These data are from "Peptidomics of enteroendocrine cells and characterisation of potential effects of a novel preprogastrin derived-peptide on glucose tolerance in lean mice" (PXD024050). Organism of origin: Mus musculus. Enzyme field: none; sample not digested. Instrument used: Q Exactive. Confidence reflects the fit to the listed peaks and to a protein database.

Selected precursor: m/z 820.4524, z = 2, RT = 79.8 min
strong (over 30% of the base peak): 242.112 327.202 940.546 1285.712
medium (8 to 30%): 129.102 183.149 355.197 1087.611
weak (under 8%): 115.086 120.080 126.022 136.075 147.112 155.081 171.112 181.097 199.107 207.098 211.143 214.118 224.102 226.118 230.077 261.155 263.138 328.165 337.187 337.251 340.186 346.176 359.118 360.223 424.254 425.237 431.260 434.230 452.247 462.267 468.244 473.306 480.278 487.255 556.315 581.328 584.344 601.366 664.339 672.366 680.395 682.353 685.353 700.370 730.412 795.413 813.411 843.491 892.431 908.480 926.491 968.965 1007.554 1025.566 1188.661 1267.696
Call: SGPLPTFPLEQLVNK
P(correct): 0.99
Competing matches: none in contention
Mass error: -4.8 ppm | Share of listed intensity explained: 87% | Bond coverage: 12 of 14 | Protein match: Villin-1 (Vil1, Q62468) | Organism: Mus musculus | Precursor neutral mass: 1638.890 Da
Assigned peaks:
y11 1285.712
b3 242.112
y8 940.546
a4 327.202
int PL-CO 183.149
y9 1087.611
y1-H2O 129.102
b4 355.197
y2 261.155
int PTF-H2O 328.165
y10 1188.661
int PLEQL 581.328
int PT-H2O 181.097
y11-H2O 1267.696
immonium F 120.080
int PLEQLV 680.395
int PLEQ 468.244
int PT 199.107
int PL 211.143
y5 601.366
y8-NH3^2 462.267
b7-H2O 682.353
a7 672.366
int PTF 346.176
y3 360.223
int PLE 340.186
b7 700.370
b4-H2O 337.187
y4 473.306
a5 424.254
int PT-CO 171.112
int PTFPLE 685.353
y6 730.412
b3-H2O 224.102
int FPLE 487.255
y1 147.112
int GP 155.081
y7 843.491
int PLPTF 556.315
y5-NH3 584.344
a3 214.118
b5 452.247